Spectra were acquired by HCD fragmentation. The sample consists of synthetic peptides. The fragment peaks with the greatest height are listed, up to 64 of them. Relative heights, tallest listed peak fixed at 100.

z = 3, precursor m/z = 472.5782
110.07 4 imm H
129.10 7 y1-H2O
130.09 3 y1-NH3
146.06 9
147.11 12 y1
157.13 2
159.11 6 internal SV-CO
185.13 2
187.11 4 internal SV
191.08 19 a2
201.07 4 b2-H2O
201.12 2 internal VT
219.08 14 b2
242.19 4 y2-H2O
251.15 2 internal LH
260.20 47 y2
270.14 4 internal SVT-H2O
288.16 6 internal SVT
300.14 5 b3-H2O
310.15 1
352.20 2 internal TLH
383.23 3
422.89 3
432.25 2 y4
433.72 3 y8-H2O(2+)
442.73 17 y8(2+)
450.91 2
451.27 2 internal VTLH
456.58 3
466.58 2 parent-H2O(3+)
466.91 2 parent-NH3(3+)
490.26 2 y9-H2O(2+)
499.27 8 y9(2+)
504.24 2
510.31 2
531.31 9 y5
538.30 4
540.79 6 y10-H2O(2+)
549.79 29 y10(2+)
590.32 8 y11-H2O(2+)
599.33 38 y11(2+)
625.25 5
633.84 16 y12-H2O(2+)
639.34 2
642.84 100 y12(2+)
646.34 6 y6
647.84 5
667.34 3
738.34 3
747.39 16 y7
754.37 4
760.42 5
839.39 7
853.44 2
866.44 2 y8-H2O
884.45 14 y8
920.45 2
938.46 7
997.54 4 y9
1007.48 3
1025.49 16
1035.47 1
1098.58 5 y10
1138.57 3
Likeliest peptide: MSVTLHTDVGDIK
Conf.: firm, 99%
PTMs: none
Calculated mass: 1414.7126 Da
Error: +0.1 ppm
Precursor neutral mass: 1414.713 Da